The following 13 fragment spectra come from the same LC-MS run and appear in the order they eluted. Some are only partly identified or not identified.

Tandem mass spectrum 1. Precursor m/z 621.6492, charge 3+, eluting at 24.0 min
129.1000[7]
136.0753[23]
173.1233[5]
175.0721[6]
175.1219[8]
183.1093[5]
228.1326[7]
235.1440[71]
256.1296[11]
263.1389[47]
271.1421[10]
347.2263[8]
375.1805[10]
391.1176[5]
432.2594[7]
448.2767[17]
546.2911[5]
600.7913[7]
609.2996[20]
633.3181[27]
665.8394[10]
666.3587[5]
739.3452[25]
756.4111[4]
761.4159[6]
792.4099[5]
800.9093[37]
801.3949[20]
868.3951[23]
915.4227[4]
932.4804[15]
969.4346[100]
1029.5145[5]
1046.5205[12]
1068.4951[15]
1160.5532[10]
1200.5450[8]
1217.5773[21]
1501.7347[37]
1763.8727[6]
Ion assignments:
175.1219,y1 +R
546.2911,y4 +ELE
633.3181,y5 +S
761.4159,y6 +K
932.4804,y8 +GN
1046.5205,y9 +N
1160.5532,y10 +N
1217.5773,y11 +G
609.2996,y11^2
665.8394,y12^2 +L
1501.7347,y14 +GN
800.9093,y15^2 +V
1763.8727,y16 +Y
263.1389,b2 +VY
1029.5145,y9-NH3
1200.5450,y11-NH3
600.7913,y11-NH3^2
235.1440,a2
228.1326,internal NL
271.1421,internal VGN
136.0753,immonium Y
Interpretation: VYVGNLGNNGNKSELER 0.99
Modified residues: none; Molecular formula: C78H127N25O28; Calculated mass: 1861.9282 Da; Precursor error: -1.3 ppm; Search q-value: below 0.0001; Residues the ladder does not order: G4-N5, G10-N11, E14-E16

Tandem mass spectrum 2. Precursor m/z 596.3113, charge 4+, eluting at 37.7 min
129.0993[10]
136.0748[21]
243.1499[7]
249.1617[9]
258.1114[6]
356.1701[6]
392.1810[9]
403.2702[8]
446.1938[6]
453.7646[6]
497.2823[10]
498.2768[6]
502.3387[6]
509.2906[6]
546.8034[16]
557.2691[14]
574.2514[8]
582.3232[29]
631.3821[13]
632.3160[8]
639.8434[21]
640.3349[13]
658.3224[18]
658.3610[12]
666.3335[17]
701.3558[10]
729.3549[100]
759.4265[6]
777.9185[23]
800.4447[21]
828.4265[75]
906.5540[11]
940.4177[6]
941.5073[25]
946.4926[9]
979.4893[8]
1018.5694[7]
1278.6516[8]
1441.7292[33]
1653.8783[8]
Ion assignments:
403.2702,y4
502.3387,y5 +V
631.3821,y6 +E
906.5540,y8 +KF
546.8034,y10^2 +GE
582.3232,y11^2 +A
1278.6516,y12 +D
639.8434,y12^2
1441.7292,y13 +Y
777.9185,y14^2 +I
1653.8783,y15 +V
557.2691,b5
658.3224,b6 +T
729.3549,b7 +A
828.4265,b8 +V
941.5073,b9 +I
1018.5694,y9-NH3
509.2906,y9-H2O^2
356.1701,b7-H2O^2
258.1114,internal AGE
392.1810,internal IYD
136.0748,immonium Y
Interpretation: TSRPDTAVIYDAGEKFEVGKAK 0.99
Modified residues: none; Molecular formula: C105H168N28O35; Calculated mass: 2381.2227 Da; Precursor error: -2.8 ppm; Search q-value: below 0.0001; Residues the ladder does not order: T1-D5, G13-E14, K15-F16, G19-K22

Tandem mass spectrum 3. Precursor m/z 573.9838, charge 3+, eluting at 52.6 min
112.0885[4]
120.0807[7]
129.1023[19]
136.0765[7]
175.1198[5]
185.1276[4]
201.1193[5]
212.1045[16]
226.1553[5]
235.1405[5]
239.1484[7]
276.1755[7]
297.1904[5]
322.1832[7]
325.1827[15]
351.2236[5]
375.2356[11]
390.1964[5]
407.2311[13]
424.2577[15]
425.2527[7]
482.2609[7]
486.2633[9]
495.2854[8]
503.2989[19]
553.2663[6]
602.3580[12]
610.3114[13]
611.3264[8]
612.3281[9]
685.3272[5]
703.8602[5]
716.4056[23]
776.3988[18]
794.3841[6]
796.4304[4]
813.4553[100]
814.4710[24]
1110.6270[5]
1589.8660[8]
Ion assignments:
175.1198,y1 +R
1110.6270,y10
796.4304,y15^2
226.1553,b2 +KP
610.3114,b6
482.2609,b9^2 +PKQ
112.0885,immonium R-NH3
Interpretation: KPSPEAPKQSVAPVER 0.90
Modified residues: none; Molecular formula: C75H126N22O24; Calculated mass: 1718.9315 Da; Precursor error: -1.1 ppm; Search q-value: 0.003; Protein: Titin (ttn.1, A0A9Q9YIP3); Residues: 5076-5091; Protein's organism: Cyprinus carpio; Residues the ladder does not order: S3-A6, P7-Q9, S10-E15

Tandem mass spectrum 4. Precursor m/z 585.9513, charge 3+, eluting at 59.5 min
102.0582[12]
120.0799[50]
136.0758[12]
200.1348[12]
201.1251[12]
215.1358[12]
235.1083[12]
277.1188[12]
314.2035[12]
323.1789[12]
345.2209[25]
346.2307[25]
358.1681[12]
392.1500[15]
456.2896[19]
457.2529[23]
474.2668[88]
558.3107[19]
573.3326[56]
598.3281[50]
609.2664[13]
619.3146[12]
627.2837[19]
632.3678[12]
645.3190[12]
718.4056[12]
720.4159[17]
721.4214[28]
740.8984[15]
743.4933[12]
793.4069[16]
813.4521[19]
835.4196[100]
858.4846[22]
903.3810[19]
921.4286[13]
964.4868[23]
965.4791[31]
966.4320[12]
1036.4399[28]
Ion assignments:
345.2209,y3 +GLR
474.2668,y4 +E
573.3326,y5 +V
720.4159,y6 +F
835.4196,y7 +D
964.4868,y8 +E
358.1681,b3 +NKD
235.1083,b4-NH3^2
627.2837,b6-NH3
903.3810,b8-NH3
277.1188,internal FE
120.0799,immonium F
721.4214,y6 isotope
Interpretation: NKDQGTFEDFVEGLR selected as M+1 0.75; else SNERGTFEDFVEGLR 0.15
The fragments do not clearly separate these candidates.

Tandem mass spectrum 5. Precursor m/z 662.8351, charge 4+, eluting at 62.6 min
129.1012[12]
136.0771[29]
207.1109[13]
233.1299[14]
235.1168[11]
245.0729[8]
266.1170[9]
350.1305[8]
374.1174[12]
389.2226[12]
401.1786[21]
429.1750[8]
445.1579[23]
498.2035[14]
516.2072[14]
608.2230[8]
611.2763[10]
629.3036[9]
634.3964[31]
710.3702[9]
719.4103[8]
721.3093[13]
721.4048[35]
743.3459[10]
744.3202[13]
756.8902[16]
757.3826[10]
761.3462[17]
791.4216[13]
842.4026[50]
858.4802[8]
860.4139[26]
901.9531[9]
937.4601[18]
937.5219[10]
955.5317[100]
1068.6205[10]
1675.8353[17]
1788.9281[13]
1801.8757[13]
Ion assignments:
634.3964,y5
858.4802,y7 +HS
955.5317,y8 +P
1068.6205,y9 +I
756.8902,y13^2
1675.8353,y14 +Y
1788.9281,y15 +L
761.3462,b7
860.4139,b8 +V
129.1012,y1-H2O
937.5219,y8-H2O
266.1170,b3-H2O
429.1750,b4-H2O
516.2072,b5-H2O
743.3459,b7-H2O
744.3202,b7-NH3
842.4026,b8-H2O
235.1168,internal PH
374.1174,internal DEE
445.1579,internal ADEE
136.0771,immonium Y
Interpretation: EGPYSINVLYADEEIPHSPYKVK 0.90
Modified residues: none; Molecular formula: C122H182N28O38; Calculated mass: 2647.3170 Da; Precursor error: -2.1 ppm; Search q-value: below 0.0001; Residues the ladder does not order: E1-N7, A11-E14, H17-S18, P19-K23

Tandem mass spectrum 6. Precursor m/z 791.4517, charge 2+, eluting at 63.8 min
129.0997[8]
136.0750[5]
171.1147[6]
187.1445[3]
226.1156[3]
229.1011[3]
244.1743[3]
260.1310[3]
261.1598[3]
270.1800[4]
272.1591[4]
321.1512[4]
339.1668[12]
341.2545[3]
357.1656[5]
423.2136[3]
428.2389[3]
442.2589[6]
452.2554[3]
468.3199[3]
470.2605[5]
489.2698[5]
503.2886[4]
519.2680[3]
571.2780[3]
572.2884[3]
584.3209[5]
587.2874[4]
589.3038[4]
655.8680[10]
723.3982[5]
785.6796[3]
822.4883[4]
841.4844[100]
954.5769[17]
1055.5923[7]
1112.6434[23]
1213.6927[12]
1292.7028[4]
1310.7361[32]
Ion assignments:
489.2698,y5
841.4844,y9
954.5769,y10 +L
1112.6434,y12 +GT
1213.6927,y13 +T
1310.7361,y14 +P
655.8680,y14^2
171.1147,b2 +GL
272.1591,b3 +T
470.2605,b5 +PT
452.2554,b5-H2O
723.3982,b8-H2O
270.1800,internal GVL
Interpretation: GLTPTGTLPVGVLSGGR 0.90
Modified residues: none; Molecular formula: C69H120N20O22; Calculated mass: 1580.8886 Da; Precursor error: +0.2 ppm; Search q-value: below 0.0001; Residues the ladder does not order: G1-L2, G6-T7, P9-V12, L13-R17

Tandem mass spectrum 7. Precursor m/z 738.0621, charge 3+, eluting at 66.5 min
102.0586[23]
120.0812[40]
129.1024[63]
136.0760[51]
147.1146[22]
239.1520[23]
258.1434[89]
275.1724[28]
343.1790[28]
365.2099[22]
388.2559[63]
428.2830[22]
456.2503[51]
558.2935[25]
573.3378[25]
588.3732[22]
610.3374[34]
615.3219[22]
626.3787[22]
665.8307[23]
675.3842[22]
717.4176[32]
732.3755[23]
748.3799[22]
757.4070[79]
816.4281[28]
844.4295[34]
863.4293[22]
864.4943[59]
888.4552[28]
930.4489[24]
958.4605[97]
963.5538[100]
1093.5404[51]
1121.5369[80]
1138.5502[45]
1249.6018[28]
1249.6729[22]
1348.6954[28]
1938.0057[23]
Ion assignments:
147.1146,y1 +K
275.1724,y2 +Q
388.2559,y3 +L
588.3732,y5 +TV
717.4176,y6 +E
864.4943,y7 +F
963.5538,y8 +V
343.1790,b3 +GRE
456.2503,b4 +L
610.3374,b6 +PG
757.4070,b7 +F
844.4295,b8 +S
958.4605,b9 +N
1121.5369,b10 +Y
1348.6954,b12 +KV
748.3799,b13^2 +F
863.4293,b15^2 +ET
1938.0057,b17 +VL
129.1024,y1-H2O
258.1434,y2-NH3
1093.5404,a10
732.3755,precursor-NH3^3
120.0812,immonium F
136.0760,immonium Y
Interpretation: GRELPGFSNYKVFETVLQK 0.99
Modified residues: none; Molecular formula: C102H158N26O29; Calculated mass: 2211.1688 Da; Precursor error: -2.0 ppm; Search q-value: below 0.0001; Residues the ladder does not order: G1-E3, P5-G6

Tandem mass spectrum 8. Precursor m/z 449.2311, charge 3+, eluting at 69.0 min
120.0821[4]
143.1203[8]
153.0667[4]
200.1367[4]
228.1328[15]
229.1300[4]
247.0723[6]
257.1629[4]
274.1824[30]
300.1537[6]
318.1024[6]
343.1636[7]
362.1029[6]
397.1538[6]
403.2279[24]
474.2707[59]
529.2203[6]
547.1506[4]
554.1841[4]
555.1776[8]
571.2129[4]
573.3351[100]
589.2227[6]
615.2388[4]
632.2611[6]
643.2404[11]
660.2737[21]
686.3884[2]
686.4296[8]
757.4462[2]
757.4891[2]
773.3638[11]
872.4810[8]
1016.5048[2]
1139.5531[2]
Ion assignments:
274.1824,y2 +VR
403.2279,y3 +E
474.2707,y4 +A
573.3351,y5 +V
686.4296,y6 +I
757.4462,y7 +A
872.4810,y8 +D
228.1328,b2 +NL
343.1636,b3 +D
589.2227,b5 +MD
660.2737,b6 +A
773.3638,b7 +I
257.1629,y2-NH3
571.2129,b5-H2O
643.2404,b6-NH3
200.1367,a2
247.0723,internal DM
300.1537,internal DAI
362.1029,internal DMD
Interpretation: NLDMDAIVAEVR 0.99
Modified residues: none; Molecular formula: C56H96N16O20S; Calculated mass: 1344.6708 Da; Precursor error: +0.5 ppm; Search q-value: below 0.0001; Residues the ladder does not order: N1-L2, V11-R12

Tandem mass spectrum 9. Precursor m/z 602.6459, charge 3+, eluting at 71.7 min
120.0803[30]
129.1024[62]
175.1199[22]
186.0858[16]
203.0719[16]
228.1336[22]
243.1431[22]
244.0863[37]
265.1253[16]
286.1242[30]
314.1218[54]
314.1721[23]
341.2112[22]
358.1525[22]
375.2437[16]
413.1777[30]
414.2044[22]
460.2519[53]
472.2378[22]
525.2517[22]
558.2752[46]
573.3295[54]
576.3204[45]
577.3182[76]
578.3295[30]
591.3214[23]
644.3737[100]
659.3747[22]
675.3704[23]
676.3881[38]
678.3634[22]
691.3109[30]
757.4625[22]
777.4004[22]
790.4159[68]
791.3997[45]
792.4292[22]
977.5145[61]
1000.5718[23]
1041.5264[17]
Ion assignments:
175.1199,y1 +R
460.2519,y4 +TSP
573.3295,y5 +L
644.3737,y6 +A
757.4625,y7 +L
186.0858,b3 +AGG
558.2752,b6 +QIM
314.1721,y6-NH3^2
120.0803,immonium F
Interpretation: AGGQIMTFDQLALTSPR 0.90
Modified residues: none; Molecular formula: C78H128N22O25S; Calculated mass: 1804.9142 Da; Precursor error: +0.9 ppm; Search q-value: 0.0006; Residues the ladder does not order: A1-G3, Q4-M6, T7-Q10, T14-P16

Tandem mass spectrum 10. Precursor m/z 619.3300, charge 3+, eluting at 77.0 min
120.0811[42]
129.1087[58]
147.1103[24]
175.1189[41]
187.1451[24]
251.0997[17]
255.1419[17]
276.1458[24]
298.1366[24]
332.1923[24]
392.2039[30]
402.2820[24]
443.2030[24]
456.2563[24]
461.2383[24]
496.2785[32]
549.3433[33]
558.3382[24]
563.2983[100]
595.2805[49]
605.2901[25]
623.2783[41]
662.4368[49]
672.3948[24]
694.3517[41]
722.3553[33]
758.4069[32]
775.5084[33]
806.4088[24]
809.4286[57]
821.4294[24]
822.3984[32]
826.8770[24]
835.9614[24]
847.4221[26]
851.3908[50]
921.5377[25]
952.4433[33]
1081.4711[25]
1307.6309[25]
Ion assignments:
147.1103,y1 +K
549.3433,y5
775.5084,y7 +LI
623.2783,b5
722.3553,b6 +V
851.3908,b7 +E
952.4433,b8 +T
1081.4711,b9 +E
1307.6309,b11 +LI
595.2805,a5
694.3517,a6
120.0811,immonium F
Interpretation: SRESYVETELIFALAK 0.90
Modified residues: none; Molecular formula: C84H134N20O27; Calculated mass: 1854.9727 Da; Precursor error: -2.5 ppm; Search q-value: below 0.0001; Residues the ladder does not order: S1-Y5, F12-A15

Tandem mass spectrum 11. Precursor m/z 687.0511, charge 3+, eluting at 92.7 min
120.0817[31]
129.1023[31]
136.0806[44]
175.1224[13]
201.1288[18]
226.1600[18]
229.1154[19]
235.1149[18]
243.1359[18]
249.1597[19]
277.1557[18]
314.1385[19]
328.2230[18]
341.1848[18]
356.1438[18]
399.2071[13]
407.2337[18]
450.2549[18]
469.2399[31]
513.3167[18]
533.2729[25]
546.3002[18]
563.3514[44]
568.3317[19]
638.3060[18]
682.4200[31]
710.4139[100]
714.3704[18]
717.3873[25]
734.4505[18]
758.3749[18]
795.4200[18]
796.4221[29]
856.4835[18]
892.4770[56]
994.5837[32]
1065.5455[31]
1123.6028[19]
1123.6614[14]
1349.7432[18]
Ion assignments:
407.2337,y3 +YPK
734.4505,y6 +TLL
994.5837,y8 +LF
1123.6614,y9 +E
1349.7432,y11 +PE
450.2549,b4
563.3514,b5 +I
710.4139,b6 +F
1065.5455,b9 +PEE
533.2729,b9^2
129.1023,y1-H2O
682.4200,a6
328.2230,internal TLL
120.0817,immonium F
Interpretation: VRHGIFPEELFTLLYPK 0.90
Modified residues: none; Molecular formula: C100H151N23O24; Calculated mass: 2058.1302 Da; Precursor error: +0.6 ppm; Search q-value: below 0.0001; Residues the ladder does not order: V1-G4, P7-E8, L10-F11, T12-L14, Y15-K17

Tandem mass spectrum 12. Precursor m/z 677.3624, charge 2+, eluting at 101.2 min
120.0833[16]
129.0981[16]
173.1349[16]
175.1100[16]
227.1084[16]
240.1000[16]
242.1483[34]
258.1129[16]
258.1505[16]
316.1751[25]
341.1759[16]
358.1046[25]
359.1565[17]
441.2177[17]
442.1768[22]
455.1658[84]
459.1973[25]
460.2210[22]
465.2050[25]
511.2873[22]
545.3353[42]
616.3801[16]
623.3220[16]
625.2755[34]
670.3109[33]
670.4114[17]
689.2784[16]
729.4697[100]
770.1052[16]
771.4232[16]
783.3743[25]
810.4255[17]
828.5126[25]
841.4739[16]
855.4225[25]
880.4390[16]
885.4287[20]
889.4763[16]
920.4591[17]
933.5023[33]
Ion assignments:
545.3353,y5
616.3801,y6 +A
729.4697,y7 +I
358.1046,b3 +(-17.03)-QMD
455.1658,b4 +P
625.2755,b6 +AV
Interpretation: (-17.03)-QMDPAVIAGIISR 0.90
Modified residues: cyclisation to pyroglutamate on the N-terminus; Molecular formula: C59H100N16O18S; Calculated mass: 1352.7122 Da; Precursor error: -1.5 ppm; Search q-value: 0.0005; Residues the ladder does not order: Q1-D3, A5-V6, G9-R13

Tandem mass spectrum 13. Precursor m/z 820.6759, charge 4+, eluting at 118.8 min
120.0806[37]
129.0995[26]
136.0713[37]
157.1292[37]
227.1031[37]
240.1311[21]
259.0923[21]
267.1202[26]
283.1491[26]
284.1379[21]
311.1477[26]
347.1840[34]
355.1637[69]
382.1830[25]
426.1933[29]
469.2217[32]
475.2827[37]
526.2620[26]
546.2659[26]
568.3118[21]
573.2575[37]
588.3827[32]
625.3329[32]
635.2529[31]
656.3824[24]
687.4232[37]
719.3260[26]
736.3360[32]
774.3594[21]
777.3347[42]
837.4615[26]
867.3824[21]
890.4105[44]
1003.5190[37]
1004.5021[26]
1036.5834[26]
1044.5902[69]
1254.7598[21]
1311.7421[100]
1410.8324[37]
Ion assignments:
475.2827,y4
588.3827,y5 +L
1044.5902,y9
1311.7421,y12 +GPI
656.3824,y12^2
1410.8324,y13 +V
890.4105,b9
1003.5190,b10 +L
355.1637,internal PEQ
120.0806,immonium F
Interpretation: AILGGEYDALPEQAFYMVGPIEEVVLKAEK 0.60

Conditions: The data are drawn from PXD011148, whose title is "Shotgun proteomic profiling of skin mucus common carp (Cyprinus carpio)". The sample under study is from Cyprinus carpio. The study examines how common carp skin mucus proteins change after exposure to the ciliate parasite Ichthyophthirius multifiliis. Fish were exposed by cohabitation with naturally infected gourami, and their skin mucus was sampled at 1 and 9 days post-exposure, alongside non-exposed controls (3 fish per group). Mucus solubilized in urea/thiourea/CHAPS lysis buffer, sonicated; 1D SDS-PAGE, silver staining, in-gel trypsin digestion; nano-LC on a 25 cm PepMap C18 column, TripleTOF 5600+ with IDA library runs and SWATH quantification. Recorded for this sample: material: skin mucus; treatment: Ichthyophthirius multifiliis exposure by cohabitation; time: 9 days post-exposure; group: exposed 9 days. The digesting enzyme was trypsin. MS instrument: TripleTOF 5600.